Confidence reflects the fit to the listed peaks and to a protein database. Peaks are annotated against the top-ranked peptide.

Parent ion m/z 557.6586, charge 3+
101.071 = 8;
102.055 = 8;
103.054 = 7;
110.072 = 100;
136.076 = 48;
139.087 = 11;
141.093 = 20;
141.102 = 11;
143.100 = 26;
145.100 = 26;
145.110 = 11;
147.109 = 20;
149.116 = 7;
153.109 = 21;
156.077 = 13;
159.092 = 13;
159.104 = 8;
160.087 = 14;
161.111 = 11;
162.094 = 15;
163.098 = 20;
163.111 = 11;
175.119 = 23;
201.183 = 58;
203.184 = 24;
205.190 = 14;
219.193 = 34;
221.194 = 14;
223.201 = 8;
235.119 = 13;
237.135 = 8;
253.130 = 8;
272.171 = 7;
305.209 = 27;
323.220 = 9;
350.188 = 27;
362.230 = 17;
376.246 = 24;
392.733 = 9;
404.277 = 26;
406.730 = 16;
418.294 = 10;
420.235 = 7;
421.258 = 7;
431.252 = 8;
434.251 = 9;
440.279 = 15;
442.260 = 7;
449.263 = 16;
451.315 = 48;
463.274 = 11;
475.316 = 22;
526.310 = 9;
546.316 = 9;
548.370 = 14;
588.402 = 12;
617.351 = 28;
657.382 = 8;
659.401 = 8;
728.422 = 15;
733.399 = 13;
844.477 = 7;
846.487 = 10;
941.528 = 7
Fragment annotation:
mz,ion
175.119,y1
421.258,y3
657.382,y5
728.422,y6
941.528,y8
362.230,b1
449.263,b2
546.316,b3
617.351,b4
844.477,b6
431.252,b2-H2O
110.072,Imm-H
305.209,intact tag
Peptide: [iTRAQ8plex]-GSPAINVAVHVFR - 0.99
Formula: C69[13C]7H123N22[15N]O19 | Matched intensity: 25% | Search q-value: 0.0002 | From protein: Transthyretin (TTR, P02766) | Location: 42-54 | Organism: Homo sapiens | Measured neutral mass: 1669.954 Da

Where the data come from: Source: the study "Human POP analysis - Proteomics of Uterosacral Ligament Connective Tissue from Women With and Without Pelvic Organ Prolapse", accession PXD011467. The sample was obtained from Homo sapiens. Experimental condition: material: uterosacral ligament connective tissue. The protease used was trypsin. Which instrument? Q Exactive.